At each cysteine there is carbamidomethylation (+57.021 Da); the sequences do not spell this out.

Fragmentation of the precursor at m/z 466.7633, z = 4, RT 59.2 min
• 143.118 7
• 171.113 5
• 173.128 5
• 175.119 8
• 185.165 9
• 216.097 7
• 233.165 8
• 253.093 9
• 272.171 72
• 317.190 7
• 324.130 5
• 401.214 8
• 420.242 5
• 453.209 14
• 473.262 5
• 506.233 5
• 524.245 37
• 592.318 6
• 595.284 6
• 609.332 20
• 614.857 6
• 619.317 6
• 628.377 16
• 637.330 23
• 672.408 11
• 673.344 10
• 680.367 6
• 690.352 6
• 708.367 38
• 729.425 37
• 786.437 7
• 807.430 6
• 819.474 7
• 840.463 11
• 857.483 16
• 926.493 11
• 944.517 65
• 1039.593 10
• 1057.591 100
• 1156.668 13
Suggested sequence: SLHDALAVLSQTVKEPR
How sure: 99%
Formula: C81H138N24O26 | Backbone bonds with an ion: 12 of 16 | Protein: CCT-beta (SMACR_03648, A0A8S9A137) | Taxon: Sordaria macrospora | Measured neutral mass: 1863.024 Da | Residues the ladder does not order: S1-D4, V13-K14
Fragment assignments: y9 (1057.591); y2 (272.171); y8 (944.517); b7 (708.367); y6 (729.425); b5 (524.245); b6 (637.330); a6 (609.332); y5 (628.377); y7 (857.483); b4 (453.209); y10 (1156.668); y7-NH3 (840.463); y9-H2O (1039.593); int HD (253.093); y3 (401.214); y1 (175.119); int SQ (216.097); int AV-CO (143.118); b7-H2O (690.352); b6-H2O (619.317); b8 (807.430); a2 (173.128); b5-H2O (506.233); y7-H2O 2+ (420.242); int HDA (324.130); int AV (171.113)

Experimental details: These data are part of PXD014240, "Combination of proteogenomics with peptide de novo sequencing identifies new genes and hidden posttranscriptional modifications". Organism(s): Sordaria macrospora. Recorded for this sample: strain: R19027 (wild type); genotype: wild type; genome: PRJNA391581; material: mycelium; time: 7 days; medium: BMM liquid medium; method: trypsin digestion, pH 8. Peptides were generated by digestion with trypsin.